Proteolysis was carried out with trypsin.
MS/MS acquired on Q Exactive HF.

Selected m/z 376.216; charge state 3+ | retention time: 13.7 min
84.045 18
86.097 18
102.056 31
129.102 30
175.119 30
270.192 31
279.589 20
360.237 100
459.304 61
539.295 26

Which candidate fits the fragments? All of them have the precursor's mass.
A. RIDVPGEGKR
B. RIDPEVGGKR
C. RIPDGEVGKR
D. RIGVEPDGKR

Candidate C. The counts of b and y ions that match are 3 for A, 3 for B, 5 for C and 3 for D.

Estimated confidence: almost certain
Ions assigned: 175.119 (y1) | 360.237 (y3) | 459.304 (y4) | 270.192 (b2) | 539.295 (b5) | 84.045 (imm E-H2O) | 86.097 (imm L/I) | 102.056 (imm E)